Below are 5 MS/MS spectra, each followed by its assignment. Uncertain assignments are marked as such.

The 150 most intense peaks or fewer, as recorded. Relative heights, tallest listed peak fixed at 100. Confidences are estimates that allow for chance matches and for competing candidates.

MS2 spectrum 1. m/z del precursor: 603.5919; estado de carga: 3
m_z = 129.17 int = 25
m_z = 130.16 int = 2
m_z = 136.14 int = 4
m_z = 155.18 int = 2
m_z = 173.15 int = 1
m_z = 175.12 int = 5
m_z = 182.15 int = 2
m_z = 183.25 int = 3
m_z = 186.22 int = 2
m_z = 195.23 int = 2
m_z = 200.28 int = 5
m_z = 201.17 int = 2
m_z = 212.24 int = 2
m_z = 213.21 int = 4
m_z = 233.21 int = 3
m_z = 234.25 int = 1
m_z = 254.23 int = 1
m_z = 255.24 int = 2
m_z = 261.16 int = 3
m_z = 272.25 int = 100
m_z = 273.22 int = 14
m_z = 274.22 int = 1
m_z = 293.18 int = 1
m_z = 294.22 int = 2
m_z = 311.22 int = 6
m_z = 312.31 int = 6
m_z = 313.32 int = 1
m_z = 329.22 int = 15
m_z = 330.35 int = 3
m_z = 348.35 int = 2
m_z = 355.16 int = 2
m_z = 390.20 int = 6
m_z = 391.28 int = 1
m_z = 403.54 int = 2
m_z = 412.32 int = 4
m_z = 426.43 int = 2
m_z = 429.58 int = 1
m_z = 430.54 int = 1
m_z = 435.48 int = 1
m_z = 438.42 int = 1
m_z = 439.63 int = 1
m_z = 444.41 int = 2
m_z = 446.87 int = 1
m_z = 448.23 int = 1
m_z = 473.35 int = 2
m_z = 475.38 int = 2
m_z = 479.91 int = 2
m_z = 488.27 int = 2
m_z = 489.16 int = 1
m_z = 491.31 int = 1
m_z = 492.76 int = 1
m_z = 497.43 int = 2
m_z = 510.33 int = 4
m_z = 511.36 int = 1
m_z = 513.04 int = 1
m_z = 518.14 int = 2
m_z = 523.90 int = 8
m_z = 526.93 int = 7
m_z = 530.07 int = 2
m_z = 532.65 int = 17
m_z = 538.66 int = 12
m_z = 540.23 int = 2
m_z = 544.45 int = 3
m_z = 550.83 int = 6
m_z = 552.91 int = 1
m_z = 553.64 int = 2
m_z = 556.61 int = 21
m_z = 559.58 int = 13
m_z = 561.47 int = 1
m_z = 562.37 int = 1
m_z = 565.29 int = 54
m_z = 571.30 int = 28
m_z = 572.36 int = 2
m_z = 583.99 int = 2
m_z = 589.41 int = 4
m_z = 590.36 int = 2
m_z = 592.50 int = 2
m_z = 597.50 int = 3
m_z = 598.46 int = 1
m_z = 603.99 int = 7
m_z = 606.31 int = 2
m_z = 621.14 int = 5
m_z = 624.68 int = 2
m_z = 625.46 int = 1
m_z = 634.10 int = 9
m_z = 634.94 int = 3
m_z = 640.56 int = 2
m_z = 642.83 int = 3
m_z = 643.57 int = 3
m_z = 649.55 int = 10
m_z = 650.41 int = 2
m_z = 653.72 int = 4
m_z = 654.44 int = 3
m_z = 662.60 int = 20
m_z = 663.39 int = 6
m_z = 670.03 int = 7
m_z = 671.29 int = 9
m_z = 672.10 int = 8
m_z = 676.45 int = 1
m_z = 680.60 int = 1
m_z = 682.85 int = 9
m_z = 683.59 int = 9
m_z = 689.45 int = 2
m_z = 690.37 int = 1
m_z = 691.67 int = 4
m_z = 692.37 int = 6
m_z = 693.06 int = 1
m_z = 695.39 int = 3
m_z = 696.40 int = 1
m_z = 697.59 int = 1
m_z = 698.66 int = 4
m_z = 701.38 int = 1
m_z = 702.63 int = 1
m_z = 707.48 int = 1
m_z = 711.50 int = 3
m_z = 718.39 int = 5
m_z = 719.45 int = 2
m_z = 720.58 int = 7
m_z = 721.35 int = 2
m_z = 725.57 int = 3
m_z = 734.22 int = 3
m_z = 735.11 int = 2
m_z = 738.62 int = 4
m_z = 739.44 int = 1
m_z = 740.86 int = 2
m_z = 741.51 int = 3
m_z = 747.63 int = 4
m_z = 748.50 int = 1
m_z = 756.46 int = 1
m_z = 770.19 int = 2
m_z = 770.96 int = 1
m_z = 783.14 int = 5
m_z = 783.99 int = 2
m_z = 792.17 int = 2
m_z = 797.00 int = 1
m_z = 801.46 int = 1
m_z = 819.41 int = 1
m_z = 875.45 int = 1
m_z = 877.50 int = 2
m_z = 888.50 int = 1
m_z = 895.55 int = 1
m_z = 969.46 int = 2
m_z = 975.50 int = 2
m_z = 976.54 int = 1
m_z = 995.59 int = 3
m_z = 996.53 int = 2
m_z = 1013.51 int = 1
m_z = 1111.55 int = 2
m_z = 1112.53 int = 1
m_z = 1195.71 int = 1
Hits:
- KAEPYETS[Phospho]QGKGT[Phospho]PR	55%
- KAEPYET[Phospho]SQGKGT[Phospho]PR	40%
Localization is not certain.
Fragment annotation for the leading candidate: y2 272.25, b3 329.22, y11-18^2 or y11-17^2 683.59, b13-98^2 720.58, b3-18 311.22, y1 175.12, b6 718.39, b2 200.28, b5 589.41, y4 510.33, imm. Y 136.14, y6 695.39, b6 iso1 719.45, y12^2 740.86, b4 426.43, y6 iso1 696.40, y4 iso1 511.36

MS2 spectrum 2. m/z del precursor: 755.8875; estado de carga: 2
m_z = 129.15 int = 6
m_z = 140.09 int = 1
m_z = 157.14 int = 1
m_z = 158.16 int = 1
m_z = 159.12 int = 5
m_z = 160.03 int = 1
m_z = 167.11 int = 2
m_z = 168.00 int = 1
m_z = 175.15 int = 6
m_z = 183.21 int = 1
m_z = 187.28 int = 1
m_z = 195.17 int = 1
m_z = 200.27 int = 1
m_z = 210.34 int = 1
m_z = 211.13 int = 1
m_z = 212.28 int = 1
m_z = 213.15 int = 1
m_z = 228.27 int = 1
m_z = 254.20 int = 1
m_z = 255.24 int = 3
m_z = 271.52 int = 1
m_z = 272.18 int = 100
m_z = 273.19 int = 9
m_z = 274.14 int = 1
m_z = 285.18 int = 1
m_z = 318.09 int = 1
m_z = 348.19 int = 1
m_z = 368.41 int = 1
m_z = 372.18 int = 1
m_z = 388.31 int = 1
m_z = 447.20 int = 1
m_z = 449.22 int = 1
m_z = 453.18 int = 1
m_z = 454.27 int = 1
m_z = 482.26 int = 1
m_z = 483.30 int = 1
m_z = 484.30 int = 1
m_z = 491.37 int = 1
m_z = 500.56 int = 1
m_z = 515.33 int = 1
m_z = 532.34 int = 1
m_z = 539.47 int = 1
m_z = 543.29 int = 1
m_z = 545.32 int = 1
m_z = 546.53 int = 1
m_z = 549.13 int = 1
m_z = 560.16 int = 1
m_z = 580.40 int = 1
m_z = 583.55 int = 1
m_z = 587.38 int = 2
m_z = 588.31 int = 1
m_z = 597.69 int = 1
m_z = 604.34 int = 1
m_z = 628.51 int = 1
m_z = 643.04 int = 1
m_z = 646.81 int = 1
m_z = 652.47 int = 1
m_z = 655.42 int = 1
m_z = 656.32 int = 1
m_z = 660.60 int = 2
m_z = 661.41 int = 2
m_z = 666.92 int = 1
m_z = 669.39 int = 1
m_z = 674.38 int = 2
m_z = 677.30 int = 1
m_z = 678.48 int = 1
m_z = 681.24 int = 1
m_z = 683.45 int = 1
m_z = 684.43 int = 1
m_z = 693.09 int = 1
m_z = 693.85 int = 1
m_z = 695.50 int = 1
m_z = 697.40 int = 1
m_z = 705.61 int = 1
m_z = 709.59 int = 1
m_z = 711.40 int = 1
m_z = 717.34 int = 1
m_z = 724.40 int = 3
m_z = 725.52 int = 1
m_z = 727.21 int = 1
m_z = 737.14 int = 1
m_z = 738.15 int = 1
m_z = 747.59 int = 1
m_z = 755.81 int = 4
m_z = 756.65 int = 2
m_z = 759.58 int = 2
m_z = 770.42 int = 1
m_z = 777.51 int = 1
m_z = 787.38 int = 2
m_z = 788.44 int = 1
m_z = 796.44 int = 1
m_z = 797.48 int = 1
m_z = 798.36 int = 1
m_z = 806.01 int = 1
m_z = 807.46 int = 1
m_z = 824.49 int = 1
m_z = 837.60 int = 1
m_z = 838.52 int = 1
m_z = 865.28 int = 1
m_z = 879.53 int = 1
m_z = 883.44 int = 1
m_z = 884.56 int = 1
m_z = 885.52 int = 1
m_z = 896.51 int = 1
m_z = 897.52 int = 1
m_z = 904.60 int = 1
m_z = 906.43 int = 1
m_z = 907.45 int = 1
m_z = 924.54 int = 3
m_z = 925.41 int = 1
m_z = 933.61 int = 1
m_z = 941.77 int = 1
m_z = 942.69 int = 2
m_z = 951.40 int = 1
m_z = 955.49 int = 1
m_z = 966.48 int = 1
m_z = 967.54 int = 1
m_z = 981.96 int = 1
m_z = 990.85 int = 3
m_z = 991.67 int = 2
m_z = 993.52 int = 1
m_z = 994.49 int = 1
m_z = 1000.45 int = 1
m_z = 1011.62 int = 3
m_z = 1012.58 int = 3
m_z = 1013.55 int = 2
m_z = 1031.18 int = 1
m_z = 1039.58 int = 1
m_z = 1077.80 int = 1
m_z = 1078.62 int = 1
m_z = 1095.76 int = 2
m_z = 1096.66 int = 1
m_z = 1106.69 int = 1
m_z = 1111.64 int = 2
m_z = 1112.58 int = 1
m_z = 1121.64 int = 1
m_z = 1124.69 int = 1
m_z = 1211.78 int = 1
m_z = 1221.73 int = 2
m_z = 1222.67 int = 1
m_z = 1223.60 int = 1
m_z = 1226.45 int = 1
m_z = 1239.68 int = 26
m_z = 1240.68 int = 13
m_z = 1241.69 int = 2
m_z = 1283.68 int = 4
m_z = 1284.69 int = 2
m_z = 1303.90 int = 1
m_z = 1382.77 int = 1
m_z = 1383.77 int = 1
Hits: none found

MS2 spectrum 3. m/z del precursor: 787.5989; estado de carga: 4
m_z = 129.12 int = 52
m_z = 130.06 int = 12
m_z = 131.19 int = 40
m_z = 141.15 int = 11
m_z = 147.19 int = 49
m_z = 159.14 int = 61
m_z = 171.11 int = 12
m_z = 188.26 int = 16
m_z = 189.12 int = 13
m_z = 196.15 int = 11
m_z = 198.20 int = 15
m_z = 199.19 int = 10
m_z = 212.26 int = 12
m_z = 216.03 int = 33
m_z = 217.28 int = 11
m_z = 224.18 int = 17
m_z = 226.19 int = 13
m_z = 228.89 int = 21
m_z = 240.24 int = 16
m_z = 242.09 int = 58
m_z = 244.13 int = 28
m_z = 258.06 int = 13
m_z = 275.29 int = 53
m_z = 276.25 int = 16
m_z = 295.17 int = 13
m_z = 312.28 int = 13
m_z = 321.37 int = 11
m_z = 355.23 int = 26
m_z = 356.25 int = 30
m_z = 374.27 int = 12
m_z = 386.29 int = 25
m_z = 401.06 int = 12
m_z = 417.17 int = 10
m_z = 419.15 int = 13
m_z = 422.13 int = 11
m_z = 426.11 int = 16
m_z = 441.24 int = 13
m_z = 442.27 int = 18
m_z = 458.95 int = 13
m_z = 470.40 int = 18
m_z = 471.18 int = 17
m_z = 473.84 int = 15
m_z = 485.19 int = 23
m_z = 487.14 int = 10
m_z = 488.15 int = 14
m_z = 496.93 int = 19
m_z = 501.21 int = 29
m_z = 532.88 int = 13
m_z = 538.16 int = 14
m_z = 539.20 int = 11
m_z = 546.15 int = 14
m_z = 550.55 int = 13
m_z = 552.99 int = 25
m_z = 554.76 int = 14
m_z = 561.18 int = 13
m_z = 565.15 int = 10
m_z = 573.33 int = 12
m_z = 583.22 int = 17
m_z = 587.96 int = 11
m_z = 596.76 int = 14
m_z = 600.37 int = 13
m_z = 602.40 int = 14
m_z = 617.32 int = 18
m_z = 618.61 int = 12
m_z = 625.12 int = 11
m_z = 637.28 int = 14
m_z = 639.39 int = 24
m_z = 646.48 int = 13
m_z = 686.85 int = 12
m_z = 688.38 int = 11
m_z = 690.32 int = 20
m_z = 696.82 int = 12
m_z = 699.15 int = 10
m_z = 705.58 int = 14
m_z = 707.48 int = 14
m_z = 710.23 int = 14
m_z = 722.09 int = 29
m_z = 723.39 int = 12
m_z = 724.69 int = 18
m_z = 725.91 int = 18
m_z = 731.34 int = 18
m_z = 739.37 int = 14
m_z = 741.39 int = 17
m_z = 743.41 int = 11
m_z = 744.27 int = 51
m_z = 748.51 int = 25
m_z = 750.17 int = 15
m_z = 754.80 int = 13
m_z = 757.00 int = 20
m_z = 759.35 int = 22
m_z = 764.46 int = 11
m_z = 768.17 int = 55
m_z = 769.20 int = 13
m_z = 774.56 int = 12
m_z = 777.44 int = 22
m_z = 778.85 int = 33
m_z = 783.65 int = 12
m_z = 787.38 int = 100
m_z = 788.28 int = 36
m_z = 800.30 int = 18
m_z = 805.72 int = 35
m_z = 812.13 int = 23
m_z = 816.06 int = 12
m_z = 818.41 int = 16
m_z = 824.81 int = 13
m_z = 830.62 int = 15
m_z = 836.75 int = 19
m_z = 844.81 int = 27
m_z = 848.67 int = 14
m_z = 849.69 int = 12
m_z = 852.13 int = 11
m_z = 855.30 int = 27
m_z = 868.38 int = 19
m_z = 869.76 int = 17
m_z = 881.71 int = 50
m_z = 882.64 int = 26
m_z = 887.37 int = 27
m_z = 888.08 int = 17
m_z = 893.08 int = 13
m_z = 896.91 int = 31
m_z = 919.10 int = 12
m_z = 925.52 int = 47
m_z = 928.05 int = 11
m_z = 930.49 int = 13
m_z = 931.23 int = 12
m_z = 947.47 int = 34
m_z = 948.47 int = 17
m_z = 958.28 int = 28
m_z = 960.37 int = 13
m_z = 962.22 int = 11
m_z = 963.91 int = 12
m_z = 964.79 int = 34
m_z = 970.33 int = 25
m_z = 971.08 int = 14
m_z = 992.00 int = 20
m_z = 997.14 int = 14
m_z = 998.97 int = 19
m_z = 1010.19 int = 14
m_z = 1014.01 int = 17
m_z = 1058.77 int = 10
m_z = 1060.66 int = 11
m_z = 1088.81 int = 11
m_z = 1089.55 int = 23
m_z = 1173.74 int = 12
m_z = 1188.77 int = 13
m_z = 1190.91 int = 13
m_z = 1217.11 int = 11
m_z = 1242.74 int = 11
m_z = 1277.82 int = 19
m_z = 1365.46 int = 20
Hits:
- ASTNNESS[Phospho]NHSFGSLGSLSDKESETPEKK	40%
- ASTNNES[Phospho]SNHSFGSLGSLSDKESETPEKK	25%
- ASTNNESSNHSFGS[Phospho]LGSLSDKESETPEKK	20%
- ASTNNESSNHS[Phospho]FGSLGSLSDKESETPEKK	15%
Localization is not certain.
Fragment annotation for the leading candidate: b2 159.14, y14^2 768.17, y2 275.29, y1-18 129.12, y1 147.19, a2 131.19, y8 947.47, y17^2 896.91, b4-18 356.25, y4 501.21, y20^3 722.09, y18^2 970.33, y11^2 639.39, y16^2 868.38, y11 1277.82, b6 617.32, y8 iso1 948.47, y7 818.41, b17-98^2 830.62, y5 602.40, b13^2 707.48, y8-17 or b19-98^2 930.49, b4 374.27, b2-18 141.15

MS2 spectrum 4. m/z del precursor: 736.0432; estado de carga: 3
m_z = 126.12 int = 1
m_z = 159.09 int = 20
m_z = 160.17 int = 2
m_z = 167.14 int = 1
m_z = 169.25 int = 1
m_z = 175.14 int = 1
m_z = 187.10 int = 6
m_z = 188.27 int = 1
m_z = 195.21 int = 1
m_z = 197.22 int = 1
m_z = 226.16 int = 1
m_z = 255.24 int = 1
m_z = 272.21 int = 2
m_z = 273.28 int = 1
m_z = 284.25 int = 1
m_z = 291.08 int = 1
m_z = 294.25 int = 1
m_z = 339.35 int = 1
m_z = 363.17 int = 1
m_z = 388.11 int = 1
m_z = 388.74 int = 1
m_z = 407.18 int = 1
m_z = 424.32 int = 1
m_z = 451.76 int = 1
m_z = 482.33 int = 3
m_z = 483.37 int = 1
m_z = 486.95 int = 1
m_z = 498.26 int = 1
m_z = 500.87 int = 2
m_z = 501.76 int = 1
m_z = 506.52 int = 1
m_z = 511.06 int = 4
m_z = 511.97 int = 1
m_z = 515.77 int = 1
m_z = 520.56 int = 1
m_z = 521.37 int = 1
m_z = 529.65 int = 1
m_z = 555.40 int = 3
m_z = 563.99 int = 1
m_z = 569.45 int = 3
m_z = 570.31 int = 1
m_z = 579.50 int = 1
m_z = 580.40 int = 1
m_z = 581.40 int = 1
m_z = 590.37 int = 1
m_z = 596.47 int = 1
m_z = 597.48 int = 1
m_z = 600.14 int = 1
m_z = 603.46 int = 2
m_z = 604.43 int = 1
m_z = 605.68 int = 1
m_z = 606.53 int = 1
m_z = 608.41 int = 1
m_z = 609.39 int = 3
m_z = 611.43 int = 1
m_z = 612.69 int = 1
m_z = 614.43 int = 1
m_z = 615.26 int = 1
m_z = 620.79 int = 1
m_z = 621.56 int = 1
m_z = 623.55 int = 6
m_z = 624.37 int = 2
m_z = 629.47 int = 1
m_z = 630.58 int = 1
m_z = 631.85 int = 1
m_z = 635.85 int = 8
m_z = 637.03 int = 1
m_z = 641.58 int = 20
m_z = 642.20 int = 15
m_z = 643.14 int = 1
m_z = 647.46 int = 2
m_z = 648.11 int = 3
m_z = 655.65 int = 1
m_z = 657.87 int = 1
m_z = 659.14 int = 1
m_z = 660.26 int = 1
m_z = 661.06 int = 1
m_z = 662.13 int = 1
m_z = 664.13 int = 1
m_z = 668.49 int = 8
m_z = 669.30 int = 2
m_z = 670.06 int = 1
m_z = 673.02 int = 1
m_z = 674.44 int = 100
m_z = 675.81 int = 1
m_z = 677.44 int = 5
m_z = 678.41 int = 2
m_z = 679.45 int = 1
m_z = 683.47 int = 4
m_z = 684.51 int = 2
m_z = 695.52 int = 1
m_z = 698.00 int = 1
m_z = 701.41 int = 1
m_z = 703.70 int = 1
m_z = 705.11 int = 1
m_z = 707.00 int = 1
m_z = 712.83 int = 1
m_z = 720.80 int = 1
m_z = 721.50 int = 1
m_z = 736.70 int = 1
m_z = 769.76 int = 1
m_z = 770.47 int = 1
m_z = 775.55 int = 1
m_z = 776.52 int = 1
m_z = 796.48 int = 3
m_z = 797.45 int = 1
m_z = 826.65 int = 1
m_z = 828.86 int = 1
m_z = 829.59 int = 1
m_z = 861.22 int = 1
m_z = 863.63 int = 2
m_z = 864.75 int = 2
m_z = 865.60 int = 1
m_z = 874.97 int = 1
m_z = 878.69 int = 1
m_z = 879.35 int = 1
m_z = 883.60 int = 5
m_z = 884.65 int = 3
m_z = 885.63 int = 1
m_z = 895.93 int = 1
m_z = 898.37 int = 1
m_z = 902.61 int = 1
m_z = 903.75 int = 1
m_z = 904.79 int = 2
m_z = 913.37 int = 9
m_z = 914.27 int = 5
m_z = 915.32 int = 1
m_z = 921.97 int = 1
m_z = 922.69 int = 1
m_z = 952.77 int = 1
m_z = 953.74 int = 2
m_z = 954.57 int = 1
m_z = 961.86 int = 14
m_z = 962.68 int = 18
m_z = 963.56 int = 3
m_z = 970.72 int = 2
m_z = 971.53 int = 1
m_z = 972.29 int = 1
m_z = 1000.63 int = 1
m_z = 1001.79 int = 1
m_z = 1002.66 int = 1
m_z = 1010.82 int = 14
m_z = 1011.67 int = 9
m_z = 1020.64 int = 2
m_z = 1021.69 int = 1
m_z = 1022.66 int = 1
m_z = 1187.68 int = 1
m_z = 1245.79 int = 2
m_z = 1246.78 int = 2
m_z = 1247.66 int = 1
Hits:
- SVPPVARSS[Phospho]PQHSLSNPLPR	75%
- SVPPVARS[Phospho]SPQHSLSNPLPR	15%
Localization is not certain.
Fragment annotation for the leading candidate: y18^3 or y19-98^3 674.44, y18-98^3 or y17^3 641.58, a2 159.09, y18-98^2 or y17^2 961.86, y18^2 1010.82, y16^2 or y17-98^2 913.37, b2 187.10, y11^2 623.55, y8 883.60, y6 683.47, y9^2 511.06, y8 iso1 884.65, y7 796.48, y4 482.33, y9 1020.64, y11 1245.79, y2 272.21, y11 iso1 1246.78, y6 iso1 684.51, y7 iso1 797.45, y9 iso1 1021.69

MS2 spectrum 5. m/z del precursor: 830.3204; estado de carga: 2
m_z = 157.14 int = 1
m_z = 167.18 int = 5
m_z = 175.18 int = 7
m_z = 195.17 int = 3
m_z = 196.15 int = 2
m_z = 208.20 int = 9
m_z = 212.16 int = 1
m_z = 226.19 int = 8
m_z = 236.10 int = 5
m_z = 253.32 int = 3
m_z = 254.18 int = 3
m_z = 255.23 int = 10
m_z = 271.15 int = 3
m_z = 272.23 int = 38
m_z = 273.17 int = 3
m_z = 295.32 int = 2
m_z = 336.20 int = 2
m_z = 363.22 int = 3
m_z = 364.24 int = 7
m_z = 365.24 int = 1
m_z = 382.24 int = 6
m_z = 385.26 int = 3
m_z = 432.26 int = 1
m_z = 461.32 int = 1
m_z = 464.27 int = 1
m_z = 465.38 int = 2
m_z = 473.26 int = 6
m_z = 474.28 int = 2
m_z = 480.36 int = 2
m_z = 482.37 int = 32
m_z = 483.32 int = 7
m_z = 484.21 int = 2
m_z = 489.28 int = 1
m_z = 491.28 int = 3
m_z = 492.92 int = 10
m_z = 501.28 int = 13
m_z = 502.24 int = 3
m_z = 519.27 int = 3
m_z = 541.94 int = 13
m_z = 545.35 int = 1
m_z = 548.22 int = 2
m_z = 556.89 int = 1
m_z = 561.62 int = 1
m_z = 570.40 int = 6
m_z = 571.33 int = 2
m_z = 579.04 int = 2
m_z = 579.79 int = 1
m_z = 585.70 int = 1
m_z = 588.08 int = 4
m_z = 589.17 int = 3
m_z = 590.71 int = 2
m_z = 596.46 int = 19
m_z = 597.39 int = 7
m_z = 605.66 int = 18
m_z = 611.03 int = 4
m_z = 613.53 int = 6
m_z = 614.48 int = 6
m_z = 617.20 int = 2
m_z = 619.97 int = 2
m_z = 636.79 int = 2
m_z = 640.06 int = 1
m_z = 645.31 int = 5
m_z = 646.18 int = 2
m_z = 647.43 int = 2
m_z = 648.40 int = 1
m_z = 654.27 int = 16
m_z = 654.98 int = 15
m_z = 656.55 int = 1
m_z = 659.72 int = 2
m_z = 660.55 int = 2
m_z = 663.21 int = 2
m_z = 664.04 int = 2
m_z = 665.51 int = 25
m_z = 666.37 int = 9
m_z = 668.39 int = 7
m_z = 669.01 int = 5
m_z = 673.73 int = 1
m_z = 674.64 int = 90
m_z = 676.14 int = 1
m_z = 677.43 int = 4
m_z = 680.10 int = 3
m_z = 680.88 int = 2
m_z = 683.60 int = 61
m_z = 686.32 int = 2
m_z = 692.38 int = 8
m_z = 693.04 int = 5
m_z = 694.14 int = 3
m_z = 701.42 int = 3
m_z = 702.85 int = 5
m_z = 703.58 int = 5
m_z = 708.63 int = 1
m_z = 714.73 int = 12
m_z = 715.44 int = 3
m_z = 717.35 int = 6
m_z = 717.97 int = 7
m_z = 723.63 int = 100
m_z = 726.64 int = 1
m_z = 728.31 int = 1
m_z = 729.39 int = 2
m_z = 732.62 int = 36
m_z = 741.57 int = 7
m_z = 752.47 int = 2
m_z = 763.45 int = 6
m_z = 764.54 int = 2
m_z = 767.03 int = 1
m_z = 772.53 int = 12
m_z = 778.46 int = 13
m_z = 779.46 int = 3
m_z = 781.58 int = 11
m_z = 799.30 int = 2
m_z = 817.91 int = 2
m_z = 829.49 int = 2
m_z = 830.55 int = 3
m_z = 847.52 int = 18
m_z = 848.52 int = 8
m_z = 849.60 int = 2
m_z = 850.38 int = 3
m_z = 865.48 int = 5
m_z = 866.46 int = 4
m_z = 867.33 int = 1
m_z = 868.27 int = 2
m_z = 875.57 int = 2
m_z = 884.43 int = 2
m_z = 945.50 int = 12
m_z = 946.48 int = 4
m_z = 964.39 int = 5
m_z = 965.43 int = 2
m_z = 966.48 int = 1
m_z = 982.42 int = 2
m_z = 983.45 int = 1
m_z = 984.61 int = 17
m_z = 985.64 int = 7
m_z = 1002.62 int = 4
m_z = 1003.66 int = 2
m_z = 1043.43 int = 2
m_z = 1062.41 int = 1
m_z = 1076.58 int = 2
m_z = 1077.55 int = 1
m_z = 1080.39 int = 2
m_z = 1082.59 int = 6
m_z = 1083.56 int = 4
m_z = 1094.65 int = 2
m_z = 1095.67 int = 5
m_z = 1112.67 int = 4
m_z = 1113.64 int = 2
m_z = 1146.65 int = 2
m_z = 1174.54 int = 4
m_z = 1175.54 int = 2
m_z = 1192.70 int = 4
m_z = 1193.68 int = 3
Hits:
- SS[Phospho]PQHS[Phospho]LS[Phospho]NPLPR	75%
- S[Phospho]SPQHS[Phospho]LS[Phospho]NPLPR	20%
Localization is not certain.
Fragment annotation for the leading candidate: y2 272.23, y4 482.37, y6-98 665.51, y5 596.46, y10^2 654.98, y9-98^2 541.94, y7-98 778.46, y8-98 945.50, p-98^2 781.58, b2 or y2-17 255.23, y6-98 iso1 666.37, y5 iso1 597.39, y1 175.18, y4 iso1 483.32, y9-98 1082.59, y6 763.45, b4-98 382.24, y8-98 iso1 946.48, y9-98 iso1 1083.56, y7-98 iso1 779.46, b3-98 254.18, y3 385.26, b5-98 519.27, y8 1043.43, b5 617.20, b6-98 686.32, b7-98 799.30, y6 iso1 764.54, b9-98 1080.39

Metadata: organism=Homo sapiens. The study asks how Tousled-like kinases TLK1 and TLK2 are recruited to damaged chromatin. This dataset holds tandem affinity purification mass spectrometry of tagged wild-type TLK1 and TLK2 expressed in HEK293T cells to identify their interaction partners. SFB-tagged bait transfected into HEK293T; streptavidin then S-protein tandem affinity purification; short in-gel trypsin digestion; C18 nanoLC (Xselect CSH, 100 min) on Orbitrap Fusion, top-10 DDA with HCD, ion-trap MS2. Acquisition instrument: Orbitrap Fusion. Expect fragment mass errors of up to 0.5 m/z.